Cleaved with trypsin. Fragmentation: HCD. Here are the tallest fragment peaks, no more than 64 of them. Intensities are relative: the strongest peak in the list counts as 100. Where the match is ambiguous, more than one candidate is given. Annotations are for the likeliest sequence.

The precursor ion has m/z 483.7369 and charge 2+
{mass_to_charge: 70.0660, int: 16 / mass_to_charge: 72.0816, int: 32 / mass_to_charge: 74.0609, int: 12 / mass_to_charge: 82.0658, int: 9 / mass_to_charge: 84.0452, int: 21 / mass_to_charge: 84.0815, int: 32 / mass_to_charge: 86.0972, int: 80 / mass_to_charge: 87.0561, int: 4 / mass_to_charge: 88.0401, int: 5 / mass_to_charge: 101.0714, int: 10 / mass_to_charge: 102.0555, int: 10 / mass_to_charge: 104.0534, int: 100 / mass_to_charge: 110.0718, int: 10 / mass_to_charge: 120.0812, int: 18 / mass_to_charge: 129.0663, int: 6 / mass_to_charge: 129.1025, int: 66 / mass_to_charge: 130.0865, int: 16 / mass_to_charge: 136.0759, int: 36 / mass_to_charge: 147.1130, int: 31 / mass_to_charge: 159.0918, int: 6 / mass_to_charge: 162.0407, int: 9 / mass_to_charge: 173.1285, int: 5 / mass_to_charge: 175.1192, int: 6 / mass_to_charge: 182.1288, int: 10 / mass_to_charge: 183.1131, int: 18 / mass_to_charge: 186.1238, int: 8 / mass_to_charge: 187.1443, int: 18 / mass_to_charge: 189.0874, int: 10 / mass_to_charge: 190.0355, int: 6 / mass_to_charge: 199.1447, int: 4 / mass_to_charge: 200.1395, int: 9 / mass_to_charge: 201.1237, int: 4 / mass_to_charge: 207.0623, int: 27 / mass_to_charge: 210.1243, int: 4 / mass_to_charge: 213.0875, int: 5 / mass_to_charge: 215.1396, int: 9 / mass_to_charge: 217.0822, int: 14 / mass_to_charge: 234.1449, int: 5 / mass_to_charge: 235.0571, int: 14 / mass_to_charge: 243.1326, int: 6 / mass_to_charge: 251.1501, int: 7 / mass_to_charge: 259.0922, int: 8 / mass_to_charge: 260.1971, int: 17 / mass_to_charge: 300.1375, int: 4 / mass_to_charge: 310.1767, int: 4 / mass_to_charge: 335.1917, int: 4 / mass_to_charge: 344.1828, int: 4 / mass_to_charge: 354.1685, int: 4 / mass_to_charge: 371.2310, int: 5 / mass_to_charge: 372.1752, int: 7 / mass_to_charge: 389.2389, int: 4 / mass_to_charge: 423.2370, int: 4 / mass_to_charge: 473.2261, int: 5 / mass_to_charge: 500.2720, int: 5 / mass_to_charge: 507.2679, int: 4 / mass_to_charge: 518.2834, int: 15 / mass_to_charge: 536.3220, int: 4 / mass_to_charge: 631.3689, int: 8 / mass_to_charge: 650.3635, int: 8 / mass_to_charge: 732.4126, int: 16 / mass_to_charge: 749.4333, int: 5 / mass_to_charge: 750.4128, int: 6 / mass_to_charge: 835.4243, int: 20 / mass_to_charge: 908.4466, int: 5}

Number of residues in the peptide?
8 residues long.

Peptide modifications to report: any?
No, none.

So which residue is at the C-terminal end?
Lysine, K.

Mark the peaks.
74.0609 is immonium T | 84.0452 is immonium E-H2O | 84.0815 is immonium K-NH3 | 86.0972 is immonium L/I | 102.0555 is immonium E | 104.0534 is immonium M | 129.1025 is y1-H2O | 130.0865 is y1-NH3 | 147.1130 is y1 | 187.1443 is internal TI-CO | 207.0623 is a2 | 215.1396 is internal TI | 235.0571 is b2 | 243.1326 is internal IE | 259.0922 is internal EE | 260.1971 is y2 | 344.1828 is internal TIE | 354.1685 is internal IEE-H2O | 371.2310 is y3-H2O | 372.1752 is internal IEE | 389.2389 is y3 | 473.2261 is internal TIEE | 500.2720 is y4-H2O | 518.2834 is y4 | 631.3689 is y5 | 732.4126 is y6 | 835.4243 is y7

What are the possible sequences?
MCTIEELK
Probability correct: 99%

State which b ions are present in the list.
b2.

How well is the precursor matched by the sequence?
The calculated m/z equals 483.7354; accordingly, the error equals +3.2 ppm.